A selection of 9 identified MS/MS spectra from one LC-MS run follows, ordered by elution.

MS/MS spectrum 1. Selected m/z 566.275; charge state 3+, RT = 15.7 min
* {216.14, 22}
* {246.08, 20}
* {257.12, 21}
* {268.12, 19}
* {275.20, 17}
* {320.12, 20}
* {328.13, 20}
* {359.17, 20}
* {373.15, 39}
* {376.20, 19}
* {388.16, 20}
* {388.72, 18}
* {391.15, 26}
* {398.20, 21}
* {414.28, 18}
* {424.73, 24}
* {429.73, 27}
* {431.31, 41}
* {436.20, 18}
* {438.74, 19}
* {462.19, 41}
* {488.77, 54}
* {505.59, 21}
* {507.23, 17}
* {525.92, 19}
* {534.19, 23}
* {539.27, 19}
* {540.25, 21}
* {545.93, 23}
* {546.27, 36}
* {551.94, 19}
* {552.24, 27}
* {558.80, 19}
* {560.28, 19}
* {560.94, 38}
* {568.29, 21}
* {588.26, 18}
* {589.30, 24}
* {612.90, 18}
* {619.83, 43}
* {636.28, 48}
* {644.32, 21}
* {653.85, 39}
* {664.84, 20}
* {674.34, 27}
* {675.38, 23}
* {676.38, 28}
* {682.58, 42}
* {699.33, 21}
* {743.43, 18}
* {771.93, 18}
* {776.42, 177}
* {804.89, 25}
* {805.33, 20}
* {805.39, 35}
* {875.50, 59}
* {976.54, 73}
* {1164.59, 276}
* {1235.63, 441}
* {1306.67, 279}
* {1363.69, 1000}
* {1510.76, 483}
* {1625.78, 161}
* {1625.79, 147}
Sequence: ADFGAAGMTVTEDRKK
Reliability: 0.99
Lower-ranked matches: none
Matched intensity: 75%
Peaks accounted for: y3 (431.31); y5 (675.38); y6 (776.42); y6^2 (388.72); y7 (875.50); y8 (976.54); y8^2 (488.77); y10 (1164.59); y11 (1235.63); y12 (1306.67); y13 (1363.69); y14 (1510.76); y15 (1625.79); b4 (391.15); b5 (462.19); y3-17 (414.28); y7-17^2 (429.73); y15-17^2 (804.89); b4-18 (373.15); prec-18^3 (560.28); internal-DFG (320.12); y15-17^2 isotope (805.39)

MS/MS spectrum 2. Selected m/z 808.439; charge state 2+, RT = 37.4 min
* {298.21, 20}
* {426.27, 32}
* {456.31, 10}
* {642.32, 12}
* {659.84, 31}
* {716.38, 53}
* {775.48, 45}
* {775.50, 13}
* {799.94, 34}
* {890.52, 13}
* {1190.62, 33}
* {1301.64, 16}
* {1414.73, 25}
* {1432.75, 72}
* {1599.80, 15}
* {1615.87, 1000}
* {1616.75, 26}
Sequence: ALLQADNDYRPVLK
Reliability: 0.90
Lower-ranked matches: none
Matched intensity: 91%
Peaks accounted for: y4 (456.31); y6 (775.48); y7 (890.52); y10 (1190.62); y11^2 (659.84); y12^2 (716.38); b3 (298.21); b4 (426.27); y11-17 (1301.64); y12-17 (1414.73); prec-17^2 (799.94); prec (1615.87)

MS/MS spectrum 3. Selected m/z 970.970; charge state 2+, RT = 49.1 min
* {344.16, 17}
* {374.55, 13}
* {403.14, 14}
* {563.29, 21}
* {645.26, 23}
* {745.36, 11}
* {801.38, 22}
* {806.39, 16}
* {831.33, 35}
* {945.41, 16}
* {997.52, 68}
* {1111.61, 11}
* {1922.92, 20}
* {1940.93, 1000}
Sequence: TLDEADGEIPLSHGIMSR
Reliability: 0.90
Lower-ranked matches: none
Matched intensity: 90%
Peaks accounted for: y5 (563.29); y9 (997.52); y15^2 (806.39); b6 (645.26); b8 (831.33); prec (1940.93)

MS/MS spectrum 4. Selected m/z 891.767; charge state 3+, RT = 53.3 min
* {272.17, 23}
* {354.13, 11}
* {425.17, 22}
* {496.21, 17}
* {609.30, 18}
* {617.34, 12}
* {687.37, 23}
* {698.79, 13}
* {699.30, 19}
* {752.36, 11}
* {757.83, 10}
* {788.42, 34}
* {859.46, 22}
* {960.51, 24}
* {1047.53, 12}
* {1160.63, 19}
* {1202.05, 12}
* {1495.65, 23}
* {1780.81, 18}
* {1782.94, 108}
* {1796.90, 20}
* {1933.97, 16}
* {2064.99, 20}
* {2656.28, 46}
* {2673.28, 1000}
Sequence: [Gln->pyro-Glu]-QANGAALMHYGDTTVLSTATASKEPR
Reliability: 0.90
Lower-ranked matches: none
Matched intensity: 86%
Peaks accounted for: y2 (272.17); y6 (687.37); y7 (788.42); y8 (859.46); y9 (960.51); y10 (1047.53); y11 (1160.63); y17 (1796.90); y18 (1933.97); y19 (2064.99); b4 (354.13); b5 (425.17); b6 (496.21); b7 (609.30); b14-18^2 (698.79); b14-17^2 (699.30); b15-18 (1495.65); prec (2673.28)

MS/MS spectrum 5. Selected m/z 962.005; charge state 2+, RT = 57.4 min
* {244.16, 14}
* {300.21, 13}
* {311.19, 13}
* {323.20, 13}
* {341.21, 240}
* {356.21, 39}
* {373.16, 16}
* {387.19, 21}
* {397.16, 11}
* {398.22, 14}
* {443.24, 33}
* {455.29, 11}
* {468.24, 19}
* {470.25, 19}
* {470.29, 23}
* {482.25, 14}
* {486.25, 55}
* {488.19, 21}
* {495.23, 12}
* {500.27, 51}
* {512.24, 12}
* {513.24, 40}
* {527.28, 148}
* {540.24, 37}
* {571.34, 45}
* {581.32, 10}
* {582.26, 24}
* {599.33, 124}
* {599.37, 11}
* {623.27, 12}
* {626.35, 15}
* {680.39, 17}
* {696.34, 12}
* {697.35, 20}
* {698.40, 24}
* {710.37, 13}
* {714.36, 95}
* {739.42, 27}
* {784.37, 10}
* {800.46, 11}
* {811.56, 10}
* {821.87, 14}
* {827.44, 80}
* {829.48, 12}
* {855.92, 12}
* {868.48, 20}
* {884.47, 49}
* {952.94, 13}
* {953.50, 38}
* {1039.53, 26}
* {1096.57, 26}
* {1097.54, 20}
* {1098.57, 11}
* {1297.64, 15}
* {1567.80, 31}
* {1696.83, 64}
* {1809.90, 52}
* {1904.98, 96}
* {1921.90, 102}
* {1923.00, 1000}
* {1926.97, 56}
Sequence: LLESGVDLGGNELVGEPPK
Reliability: 0.99
Lower-ranked matches: none
Matched intensity: 73%
Peaks accounted for: y2 (244.16); y3 (341.21); y5 (527.28); y6 (626.35); y7 (739.42); y8 (868.48); y10 (1039.53); y11 (1096.57); y16 (1567.80); y17 (1696.83); y18 (1809.90); b3 (356.21); b4 (443.24); b5 (500.27); b6 (599.33); b7 (714.36); b8 (827.44); b9 (884.47); b13 (1297.64); b5-18 (482.25); b6-18 (581.32); b7-18 (696.34); a6 (571.34); prec-17^2 (953.50); prec (1923.00)

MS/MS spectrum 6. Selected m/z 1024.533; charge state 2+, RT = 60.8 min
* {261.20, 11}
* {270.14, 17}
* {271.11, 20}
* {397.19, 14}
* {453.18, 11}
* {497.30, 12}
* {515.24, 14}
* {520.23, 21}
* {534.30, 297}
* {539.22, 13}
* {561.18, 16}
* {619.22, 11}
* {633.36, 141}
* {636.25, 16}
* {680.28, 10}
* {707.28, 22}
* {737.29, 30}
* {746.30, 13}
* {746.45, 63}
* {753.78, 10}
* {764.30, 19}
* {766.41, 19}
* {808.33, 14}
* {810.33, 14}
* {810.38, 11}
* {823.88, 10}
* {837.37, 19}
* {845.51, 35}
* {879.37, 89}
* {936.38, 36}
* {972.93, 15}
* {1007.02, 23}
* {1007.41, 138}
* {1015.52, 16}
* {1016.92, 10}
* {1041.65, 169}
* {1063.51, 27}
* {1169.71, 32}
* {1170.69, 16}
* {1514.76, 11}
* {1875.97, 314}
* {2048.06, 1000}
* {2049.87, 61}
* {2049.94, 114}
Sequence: ATPYSGC[Carbamidomethyl]AAGAPVVIVPVYR
Reliability: 0.99
Lower-ranked matches: none
Matched intensity: 82%
Peaks accounted for: y4 (534.30); y5 (633.36); y6 (746.45); y7 (845.51); y9 (1041.65); y11 (1169.71); y18 (1875.97); b3 (270.14); b5 (520.23); b7 (737.29); b8 (808.33); b9 (879.37); b10 (936.38); b11 (1007.41); b16 (1514.76); prec-18^2 (1015.52); prec (2048.06); internal-PYSGC[Carbamidomethyl]A (636.25)

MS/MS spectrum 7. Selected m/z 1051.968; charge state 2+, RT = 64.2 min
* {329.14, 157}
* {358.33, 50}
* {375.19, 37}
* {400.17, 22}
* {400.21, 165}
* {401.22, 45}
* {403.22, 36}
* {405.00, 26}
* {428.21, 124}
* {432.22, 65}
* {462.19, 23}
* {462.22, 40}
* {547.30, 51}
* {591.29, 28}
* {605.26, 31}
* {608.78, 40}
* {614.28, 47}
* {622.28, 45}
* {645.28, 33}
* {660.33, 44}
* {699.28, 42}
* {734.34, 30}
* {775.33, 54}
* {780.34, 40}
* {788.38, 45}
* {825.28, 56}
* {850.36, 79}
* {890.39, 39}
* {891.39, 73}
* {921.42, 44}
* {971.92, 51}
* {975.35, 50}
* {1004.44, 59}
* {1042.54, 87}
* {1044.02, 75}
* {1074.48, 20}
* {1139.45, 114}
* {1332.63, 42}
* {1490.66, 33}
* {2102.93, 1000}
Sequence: AAEGVADFEYENFDLGAER
Reliability: 0.90
Lower-ranked matches: none
Matched intensity: 19%
Peaks accounted for: y3 (375.19); y4 (432.22); y6 (660.33); y8 (921.42); b4 (329.14); b5 (428.21); b7 (614.28); b9 (890.39); y17-18^2 (971.92)

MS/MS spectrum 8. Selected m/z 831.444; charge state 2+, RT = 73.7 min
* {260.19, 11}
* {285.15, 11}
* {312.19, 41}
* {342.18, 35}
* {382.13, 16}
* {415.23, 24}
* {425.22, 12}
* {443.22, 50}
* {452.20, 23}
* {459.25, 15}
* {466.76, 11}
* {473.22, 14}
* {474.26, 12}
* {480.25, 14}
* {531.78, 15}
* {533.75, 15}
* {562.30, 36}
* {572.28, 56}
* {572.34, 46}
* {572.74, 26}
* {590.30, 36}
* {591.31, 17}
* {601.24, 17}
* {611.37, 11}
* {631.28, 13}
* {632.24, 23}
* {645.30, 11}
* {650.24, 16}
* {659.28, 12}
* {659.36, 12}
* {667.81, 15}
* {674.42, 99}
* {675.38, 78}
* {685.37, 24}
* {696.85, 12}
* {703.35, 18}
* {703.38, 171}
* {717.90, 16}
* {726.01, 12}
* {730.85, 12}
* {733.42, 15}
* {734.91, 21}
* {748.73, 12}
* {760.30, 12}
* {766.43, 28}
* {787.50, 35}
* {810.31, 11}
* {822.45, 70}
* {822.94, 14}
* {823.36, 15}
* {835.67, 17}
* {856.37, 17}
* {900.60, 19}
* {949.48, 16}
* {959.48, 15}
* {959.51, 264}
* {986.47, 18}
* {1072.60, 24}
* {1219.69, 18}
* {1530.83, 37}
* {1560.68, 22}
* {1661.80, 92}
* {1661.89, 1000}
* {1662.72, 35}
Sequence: MPLTFIPEGISVTTR
Reliability: 0.90
Lower-ranked matches: none
Matched intensity: 68%
Peaks accounted for: y7 (733.42); y9 (959.51); y9^2 (480.25); y10 (1072.60); y14 (1530.83); b4 (443.22); b5 (590.30); b6 (703.38); y4-17 (459.25); b4-18 (425.22); b5-18 (572.28); b6-18 (685.37); a5 (562.30); a6 (675.38); prec-18^2 (822.45); prec-17^2 (822.94); prec (1661.89); internal-PLT (312.19); internal-PLTFI (572.34)

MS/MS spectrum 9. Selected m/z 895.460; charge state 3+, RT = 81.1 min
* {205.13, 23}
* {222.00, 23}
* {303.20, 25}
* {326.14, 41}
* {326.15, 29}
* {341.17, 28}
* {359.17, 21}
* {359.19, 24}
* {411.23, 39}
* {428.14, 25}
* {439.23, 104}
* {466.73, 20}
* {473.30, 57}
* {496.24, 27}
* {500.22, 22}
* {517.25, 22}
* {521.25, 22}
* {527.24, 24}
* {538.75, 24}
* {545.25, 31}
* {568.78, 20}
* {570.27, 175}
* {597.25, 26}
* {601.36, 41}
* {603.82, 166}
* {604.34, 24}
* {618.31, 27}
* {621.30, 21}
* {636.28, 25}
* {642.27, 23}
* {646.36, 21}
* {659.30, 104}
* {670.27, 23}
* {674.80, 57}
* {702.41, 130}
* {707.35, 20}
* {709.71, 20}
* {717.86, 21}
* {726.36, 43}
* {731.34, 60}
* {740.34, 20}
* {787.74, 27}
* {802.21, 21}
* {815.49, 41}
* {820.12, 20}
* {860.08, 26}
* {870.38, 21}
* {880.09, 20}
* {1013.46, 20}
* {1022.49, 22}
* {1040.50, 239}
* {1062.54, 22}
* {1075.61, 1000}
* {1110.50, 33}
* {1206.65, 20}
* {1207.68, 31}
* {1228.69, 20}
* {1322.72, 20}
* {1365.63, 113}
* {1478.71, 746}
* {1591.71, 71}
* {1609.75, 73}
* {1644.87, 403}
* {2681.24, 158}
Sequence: SGTIGENPNGIPNNLMPYITQVAVGK
Reliability: 0.99
Lower-ranked matches: none
Matched intensity: 76%
Peaks accounted for: y3 (303.20); y5 (473.30); y6 (601.36); y7 (702.41); y8 (815.49); y10 (1075.61); y11 (1206.65); y11^2 (603.82); y15 (1644.87); b4 (359.19); b6 (545.25); b7 (659.30); b9 (870.38); b11 (1040.50); b14 (1365.63); b15 (1478.71); b16 (1609.75); b4-18 (341.17); b6-18 (527.24); b7-17 (642.27); b11-18 (1022.49); b16-18 (1591.71); internal-NLM (359.17); internal-IPNN (439.23); internal-PNNLM (570.27)

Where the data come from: Cleavage enzyme: trypsin.